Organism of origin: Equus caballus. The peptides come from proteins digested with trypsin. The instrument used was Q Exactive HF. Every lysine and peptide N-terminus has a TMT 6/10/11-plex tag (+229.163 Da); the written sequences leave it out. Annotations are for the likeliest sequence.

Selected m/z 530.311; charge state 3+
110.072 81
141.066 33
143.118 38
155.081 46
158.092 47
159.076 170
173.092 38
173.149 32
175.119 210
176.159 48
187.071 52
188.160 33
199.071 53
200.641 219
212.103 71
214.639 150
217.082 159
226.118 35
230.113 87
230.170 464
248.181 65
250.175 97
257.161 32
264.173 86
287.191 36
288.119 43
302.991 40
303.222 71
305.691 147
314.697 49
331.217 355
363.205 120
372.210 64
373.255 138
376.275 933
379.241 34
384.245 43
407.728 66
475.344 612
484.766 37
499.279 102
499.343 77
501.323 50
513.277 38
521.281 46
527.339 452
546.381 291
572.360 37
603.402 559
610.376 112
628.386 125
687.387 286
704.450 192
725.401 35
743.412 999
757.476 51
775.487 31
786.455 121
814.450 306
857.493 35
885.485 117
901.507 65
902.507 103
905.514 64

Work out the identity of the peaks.
ion	m/z
internal TG-H2O	141.066
internal AT-H2O	155.081
internal TG	159.076
internal AT	173.092
internal DA	187.071
internal TD-H2O	199.071
internal ATG-H2O	212.103
internal TD	217.082
internal ATG	230.113
cleaved tag	230.170
internal TDA	288.119
a1	303.222
b1	331.217
y1	376.275
y6-H2O(2+)	379.241
y2	475.344
a3	499.343
b3	527.339
y3	546.381
y4	603.402
b4-H2O	610.376
b4	628.386
y5	704.450
b5-H2O	725.401
b5	743.412
y6-H2O	757.476
y6	775.487
a6	786.455
b6	814.450
a7	857.493
b7	885.485

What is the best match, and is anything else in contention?
TPVTDAATGAVK (confidence 99%)

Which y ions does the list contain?
y1, y2, y3, y4, y5 and y6.